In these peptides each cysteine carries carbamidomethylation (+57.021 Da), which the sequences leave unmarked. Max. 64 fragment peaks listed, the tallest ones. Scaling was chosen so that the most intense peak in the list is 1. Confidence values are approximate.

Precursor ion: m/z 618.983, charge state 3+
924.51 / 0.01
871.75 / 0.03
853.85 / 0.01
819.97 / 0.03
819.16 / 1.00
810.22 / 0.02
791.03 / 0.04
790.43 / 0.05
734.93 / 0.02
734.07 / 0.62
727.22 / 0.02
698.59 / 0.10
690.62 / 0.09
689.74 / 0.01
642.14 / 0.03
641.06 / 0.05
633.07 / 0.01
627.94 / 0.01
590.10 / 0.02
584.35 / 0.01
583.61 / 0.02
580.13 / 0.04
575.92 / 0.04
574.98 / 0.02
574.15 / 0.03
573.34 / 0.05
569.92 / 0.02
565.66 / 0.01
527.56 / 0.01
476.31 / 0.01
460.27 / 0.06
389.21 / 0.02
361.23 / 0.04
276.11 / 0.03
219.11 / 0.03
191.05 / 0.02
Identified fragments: 460.27 y4 | 573.34 y5 | 924.51 y8 | 641.06 y11 2+ | 690.62 y12 2+ | 734.07 y13 2+ | 790.43 y14 2+ | 819.16 y15 2+ | 219.11 b2 | 276.11 b3 | 389.21 b4 | 698.59 b13 2+ | 191.05 a2 | 361.23 a4
Putative peptide: SMGISVNLEHDVIGIDR (near certain, 99%)
Calculated mass: 1853.9305 Da
Intensity explained: 82%
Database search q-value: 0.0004
Taxon: Mesomycoplasma hyopneumoniae
Precursor neutral mass: 1853.927 Da
Residues the ladder does not order: S1-M2, N7-E9, H10-V12, G14-R17

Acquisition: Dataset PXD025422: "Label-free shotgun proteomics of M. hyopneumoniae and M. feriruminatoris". Species listed for the study: Mesomycoplasma hyopneumoniae 232 and Mycoplasma feriruminatoris. The sample: strain: 232; material: cells; medium: Hayflick medium without glucose with 0.5% sodium pyruvate; time: 48 h growth. Protease: trypsin. Fragmentation was carried out by CID, with LTQ Orbitrap Velos as the instrument. MS2 resolution: low (0.5 m/z tolerance).